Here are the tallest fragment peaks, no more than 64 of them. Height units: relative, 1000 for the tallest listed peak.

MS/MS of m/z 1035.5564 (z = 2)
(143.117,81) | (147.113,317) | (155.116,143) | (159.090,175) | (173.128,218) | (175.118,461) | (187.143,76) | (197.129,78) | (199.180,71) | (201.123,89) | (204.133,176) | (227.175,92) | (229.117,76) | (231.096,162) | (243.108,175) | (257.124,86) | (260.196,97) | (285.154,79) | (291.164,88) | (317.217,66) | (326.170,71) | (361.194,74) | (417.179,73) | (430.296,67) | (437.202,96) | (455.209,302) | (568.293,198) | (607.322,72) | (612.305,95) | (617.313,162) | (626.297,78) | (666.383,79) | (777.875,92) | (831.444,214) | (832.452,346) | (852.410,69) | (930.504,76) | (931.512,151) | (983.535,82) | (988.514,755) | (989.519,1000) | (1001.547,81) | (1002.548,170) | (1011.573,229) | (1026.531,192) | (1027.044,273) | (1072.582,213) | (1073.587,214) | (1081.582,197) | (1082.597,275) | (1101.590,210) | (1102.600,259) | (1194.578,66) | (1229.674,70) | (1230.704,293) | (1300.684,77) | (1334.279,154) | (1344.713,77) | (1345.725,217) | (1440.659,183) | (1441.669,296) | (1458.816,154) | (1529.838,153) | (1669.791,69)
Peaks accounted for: 143.12 = a2+, 175.12 = y1+, 285.15 = b3+, 607.32 = y5+, 612.31 = b6+, 666.38 = b13-NH3++, 989.52 = y9+, 1026.53 = p-H2O++, 1027.04 = p-NH3++, 1081.58 = b10+, 1102.60 = y10+, 1230.70 = y11+, 1345.73 = y12+, 1458.82 = y13+, 1529.84 = y14+
Leading candidate: GINQQALDKLPGLN[Deamidated]GLFDR 45%

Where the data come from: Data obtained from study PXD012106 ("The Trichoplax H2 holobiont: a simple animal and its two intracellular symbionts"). Sample: Trichoplax sp. H2. Conditions of this sample: material: whole animals. Protease: trypsin. Acquisition details: instrument Q Exactive, fragmentation HCD.